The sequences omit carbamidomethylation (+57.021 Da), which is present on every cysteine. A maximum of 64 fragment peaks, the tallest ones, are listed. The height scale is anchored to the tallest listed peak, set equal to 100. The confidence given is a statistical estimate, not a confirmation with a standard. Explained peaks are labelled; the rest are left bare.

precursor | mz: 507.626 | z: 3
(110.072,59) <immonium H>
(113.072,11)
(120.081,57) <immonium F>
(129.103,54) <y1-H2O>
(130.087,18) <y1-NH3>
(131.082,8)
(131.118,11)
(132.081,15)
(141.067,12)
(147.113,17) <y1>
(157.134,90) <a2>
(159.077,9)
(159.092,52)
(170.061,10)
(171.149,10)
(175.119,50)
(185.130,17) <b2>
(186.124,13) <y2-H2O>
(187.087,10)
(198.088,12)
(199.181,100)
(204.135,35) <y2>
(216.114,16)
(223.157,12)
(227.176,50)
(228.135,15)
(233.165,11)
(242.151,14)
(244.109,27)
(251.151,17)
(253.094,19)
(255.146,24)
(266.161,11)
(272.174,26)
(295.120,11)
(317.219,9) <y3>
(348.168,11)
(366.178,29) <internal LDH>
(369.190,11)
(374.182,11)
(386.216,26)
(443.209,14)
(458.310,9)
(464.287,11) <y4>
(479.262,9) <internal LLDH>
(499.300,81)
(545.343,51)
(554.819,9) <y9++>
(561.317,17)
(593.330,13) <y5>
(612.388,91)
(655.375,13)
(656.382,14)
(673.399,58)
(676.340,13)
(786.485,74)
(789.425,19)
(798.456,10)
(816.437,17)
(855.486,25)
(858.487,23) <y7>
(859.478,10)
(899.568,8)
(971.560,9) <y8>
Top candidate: ALLDHLHKEFLGK (almost certain, 99%)
Chemical formula: C71H113N19O18
Monoisotopic mass: 1519.8511 Da
Protein: Heat shock protein hsp88 (hsp88, O74225)
Organism: Neurospora crassa

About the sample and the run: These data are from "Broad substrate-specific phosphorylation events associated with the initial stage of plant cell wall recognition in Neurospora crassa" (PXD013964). The sample was obtained from Neurospora crassa. Recorded for this sample: strain: FGSC 2489; genotype: wild type; medium: Vogel's salts, pre-grown on 2% sucrose; treatment: D-xylose; dose: 2 mM; time: 2 minute. For digestion, trypsin was used. MS/MS acquired on Q Exactive.